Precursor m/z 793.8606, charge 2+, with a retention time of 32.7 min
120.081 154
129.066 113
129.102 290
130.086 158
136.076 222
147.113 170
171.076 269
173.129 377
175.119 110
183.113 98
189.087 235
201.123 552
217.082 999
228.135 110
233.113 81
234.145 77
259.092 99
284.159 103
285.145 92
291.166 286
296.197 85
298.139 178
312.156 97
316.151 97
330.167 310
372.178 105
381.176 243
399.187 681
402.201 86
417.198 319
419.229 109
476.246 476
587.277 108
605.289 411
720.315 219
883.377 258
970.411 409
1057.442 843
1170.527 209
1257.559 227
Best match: TDLSLSSYDEGQGSK
Probability correct: 99%
Not ruled out: -
Modified residues: none
Calculated mass: 1585.7108 Da
Backbone bonds with an ion: 13 of 14
From protein: HIG1 domain family member 1A, mitochondrial (Higd1a, Q9JLR9)
Location: 5-19
Neutral mass: 1585.707 Da
Specificity: one end was not made by the enzyme
Order taken from the database: T1-D2
Identified fragments:
| m/z | ion |
|---|---|
| 129.10 | y_1-H2O |
| 130.09 | y_1-NH3 |
| 136.08 | imm(Y) |
| 147.11 | y_1 |
| 173.13 | int(LS-CO) |
| 183.11 | int(LS-H2O) |
| 189.09 | a_2 |
| 201.12 | int(LS) |
| 217.08 | b_2 |
| 234.15 | y_2 |
| 291.17 | y_3 |
| 298.14 | int(DLS-H2O) |
| 312.16 | b_3-H2O |
| 316.15 | int(DLS) |
| 330.17 | b_3 |
| 399.19 | b_4-H2O |
| 402.20 | y_4-NH3 |
| 417.20 | b_4 |
| 419.23 | y_4 |
| 476.25 | y_5 |
| 587.28 | y_6-H2O |
| 605.29 | y_6 |
| 720.32 | y_7 |
| 883.38 | y_8 |
| 970.41 | y_9 |
| 1057.44 | y_10 |
| 1170.53 | y_11 |
| 1257.56 | y_12 |

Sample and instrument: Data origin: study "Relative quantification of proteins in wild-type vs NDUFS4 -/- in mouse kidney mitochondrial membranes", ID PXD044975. Sample from Mus musculus. Conditions of this sample: material: kidney mitochondrial membranes; genotype: wild type; health: healthy; time: age 4-5 weeks. Digestion of the proteins employed trypsin. The instrument was Q Exactive HF, and the fragmentation method was HCD.